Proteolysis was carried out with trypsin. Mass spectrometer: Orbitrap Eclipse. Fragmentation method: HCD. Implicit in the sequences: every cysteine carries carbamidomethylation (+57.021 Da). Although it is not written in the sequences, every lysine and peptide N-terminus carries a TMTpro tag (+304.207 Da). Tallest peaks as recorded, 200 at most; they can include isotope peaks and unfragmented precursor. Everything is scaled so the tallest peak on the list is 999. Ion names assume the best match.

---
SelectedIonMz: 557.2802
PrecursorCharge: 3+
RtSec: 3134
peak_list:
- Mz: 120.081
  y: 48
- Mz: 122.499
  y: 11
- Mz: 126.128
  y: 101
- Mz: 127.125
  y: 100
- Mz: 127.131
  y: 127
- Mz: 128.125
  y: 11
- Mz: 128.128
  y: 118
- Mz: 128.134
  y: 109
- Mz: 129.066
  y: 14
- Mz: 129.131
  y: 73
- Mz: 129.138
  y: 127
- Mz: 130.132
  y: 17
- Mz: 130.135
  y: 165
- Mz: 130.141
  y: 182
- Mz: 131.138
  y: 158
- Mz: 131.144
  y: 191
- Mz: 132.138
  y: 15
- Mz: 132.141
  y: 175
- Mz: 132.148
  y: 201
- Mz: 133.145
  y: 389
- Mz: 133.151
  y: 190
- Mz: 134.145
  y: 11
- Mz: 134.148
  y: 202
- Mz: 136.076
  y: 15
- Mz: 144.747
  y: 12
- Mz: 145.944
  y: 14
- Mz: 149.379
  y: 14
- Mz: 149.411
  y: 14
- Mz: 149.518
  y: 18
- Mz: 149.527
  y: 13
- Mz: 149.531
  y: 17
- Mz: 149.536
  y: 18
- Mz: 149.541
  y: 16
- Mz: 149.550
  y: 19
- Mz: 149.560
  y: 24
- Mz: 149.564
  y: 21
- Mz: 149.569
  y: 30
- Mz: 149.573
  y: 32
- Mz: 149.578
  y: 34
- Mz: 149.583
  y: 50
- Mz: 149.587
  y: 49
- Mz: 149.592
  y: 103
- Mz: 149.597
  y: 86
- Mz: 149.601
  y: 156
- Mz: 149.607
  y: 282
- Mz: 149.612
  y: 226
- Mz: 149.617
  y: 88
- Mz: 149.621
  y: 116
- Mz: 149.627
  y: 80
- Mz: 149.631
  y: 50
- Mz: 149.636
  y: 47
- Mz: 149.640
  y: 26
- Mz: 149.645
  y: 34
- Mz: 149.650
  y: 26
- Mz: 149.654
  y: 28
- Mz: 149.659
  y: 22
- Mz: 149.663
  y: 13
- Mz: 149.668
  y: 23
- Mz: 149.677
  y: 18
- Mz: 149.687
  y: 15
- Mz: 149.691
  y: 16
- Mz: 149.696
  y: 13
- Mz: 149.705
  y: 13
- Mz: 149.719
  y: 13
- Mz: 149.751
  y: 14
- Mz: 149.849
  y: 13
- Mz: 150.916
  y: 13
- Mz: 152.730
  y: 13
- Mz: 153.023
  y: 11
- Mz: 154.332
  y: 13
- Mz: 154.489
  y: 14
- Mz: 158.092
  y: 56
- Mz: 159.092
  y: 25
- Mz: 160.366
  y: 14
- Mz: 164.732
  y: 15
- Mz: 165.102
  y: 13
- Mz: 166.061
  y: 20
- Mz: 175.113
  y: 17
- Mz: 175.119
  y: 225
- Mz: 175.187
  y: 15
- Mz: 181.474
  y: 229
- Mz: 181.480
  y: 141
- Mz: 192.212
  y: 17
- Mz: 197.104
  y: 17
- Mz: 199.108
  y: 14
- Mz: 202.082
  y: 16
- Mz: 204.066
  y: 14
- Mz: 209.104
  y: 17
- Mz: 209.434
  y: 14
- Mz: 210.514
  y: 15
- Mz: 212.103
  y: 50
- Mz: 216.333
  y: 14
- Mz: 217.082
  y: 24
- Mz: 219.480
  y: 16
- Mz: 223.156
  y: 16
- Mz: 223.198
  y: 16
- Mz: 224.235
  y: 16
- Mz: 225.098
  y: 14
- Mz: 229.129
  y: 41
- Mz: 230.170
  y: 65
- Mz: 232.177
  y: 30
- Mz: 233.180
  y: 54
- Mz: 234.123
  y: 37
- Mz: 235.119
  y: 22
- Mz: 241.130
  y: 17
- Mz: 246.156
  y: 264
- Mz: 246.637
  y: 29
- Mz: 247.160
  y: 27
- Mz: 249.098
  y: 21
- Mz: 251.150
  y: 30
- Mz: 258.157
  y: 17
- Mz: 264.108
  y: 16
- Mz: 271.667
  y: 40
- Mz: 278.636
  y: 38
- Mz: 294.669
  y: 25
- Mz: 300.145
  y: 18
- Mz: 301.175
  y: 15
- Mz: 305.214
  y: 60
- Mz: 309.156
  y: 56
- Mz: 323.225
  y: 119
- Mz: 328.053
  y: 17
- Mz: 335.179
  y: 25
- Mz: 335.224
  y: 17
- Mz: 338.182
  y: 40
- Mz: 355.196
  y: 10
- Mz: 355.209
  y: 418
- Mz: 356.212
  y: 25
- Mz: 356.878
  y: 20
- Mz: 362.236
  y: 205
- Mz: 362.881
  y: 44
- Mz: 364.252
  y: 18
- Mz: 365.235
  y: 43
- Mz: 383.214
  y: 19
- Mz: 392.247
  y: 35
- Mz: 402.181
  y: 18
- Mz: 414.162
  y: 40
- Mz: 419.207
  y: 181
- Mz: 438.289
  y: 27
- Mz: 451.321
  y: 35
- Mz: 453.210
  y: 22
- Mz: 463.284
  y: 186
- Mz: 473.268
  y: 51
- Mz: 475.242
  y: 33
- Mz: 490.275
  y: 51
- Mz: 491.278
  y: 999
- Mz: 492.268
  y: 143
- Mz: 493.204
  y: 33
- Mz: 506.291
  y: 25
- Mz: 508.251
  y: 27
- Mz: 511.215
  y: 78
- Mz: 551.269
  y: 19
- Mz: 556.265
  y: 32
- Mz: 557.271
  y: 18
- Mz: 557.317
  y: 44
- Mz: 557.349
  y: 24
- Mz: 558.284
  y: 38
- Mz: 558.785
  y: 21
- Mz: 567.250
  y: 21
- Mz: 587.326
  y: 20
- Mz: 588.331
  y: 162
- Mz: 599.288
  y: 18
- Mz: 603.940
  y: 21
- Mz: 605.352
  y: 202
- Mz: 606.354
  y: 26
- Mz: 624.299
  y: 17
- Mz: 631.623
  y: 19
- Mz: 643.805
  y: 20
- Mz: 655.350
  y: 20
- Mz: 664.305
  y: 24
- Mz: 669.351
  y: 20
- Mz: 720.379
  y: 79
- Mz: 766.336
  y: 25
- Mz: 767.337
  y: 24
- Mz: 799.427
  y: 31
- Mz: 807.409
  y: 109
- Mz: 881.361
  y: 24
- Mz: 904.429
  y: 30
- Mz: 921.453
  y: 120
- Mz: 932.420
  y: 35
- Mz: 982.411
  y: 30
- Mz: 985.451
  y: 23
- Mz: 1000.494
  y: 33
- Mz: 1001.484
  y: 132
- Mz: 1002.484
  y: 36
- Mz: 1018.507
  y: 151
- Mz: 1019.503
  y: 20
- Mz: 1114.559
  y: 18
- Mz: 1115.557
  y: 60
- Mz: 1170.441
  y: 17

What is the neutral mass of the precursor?
1668.819 Da, obtained as 3 × (m/z − 1.00728).

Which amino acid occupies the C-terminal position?
Residue: arginine (R).

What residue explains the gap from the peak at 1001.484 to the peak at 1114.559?
The spacing of 113.075 matches leucine or isoleucine (L/I), whose residue mass is 113.084.

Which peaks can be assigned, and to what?
126.128 tag reporter, 127.125 tag reporter, 127.131 tag reporter, 128.125 tag reporter, 128.128 tag reporter, 128.134 tag reporter, 129.131 tag reporter, 129.138 tag reporter, 130.132 tag reporter, 130.135 tag reporter, 130.141 tag reporter, 131.138 tag reporter, 131.144 tag reporter, 132.138 tag reporter, 132.141 tag reporter, 132.148 tag reporter, 133.145 tag reporter, 133.151 tag reporter, 134.145 tag reporter, 134.148 tag reporter, 158.092 y1-NH3, 175.119 y1, 246.637 y4-CH4SO++, 258.157 y2-CH4SO, 278.636 y4++, 305.214 cleaved tag, 309.156 internal PPN, 335.179 y5++, 355.209 y3-CH4SO, 356.212 y3-CH4SO isotope, 362.236 b1, 402.181 y3-NH3, 414.162 internal PNSD, 419.207 y3, 453.210 internal SDLH, 463.284 a2, 473.268 b2-H2O, 491.278 b2, 492.268 y4-CH4SO, 511.215 internal PPNSD, 588.331 b3, 605.352 y5-CH4SO, 606.354 y5-CH4SO isotope, 624.299 internal PPNSDL, 664.305 internal PNSDLH, 669.351 y5, 720.379 y6-CH4SO, 799.427 b5, 807.409 y7-CH4SO, 921.453 y8-CH4SO, 985.451 y8, 1001.484 b7, 1002.484 b7 isotope, 1018.507 y9-CH4SO, 1019.503 y9-CH4SO isotope, 1114.559 b8, 1115.557 y10-CH4SO

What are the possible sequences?
GEPPNSDLHPM(ox)R
P(correct): 99%

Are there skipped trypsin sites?
No missed sites.

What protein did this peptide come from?
Serine/threonine-protein kinase 25 (STK25, O00506, Homo sapiens), residues 211 to 222 (not unique: other genes encoding it, 1).

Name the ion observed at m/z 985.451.
That's y8 at m/z 985.451, in other words the last 8 residues (NSDLHPMR), charge 1+.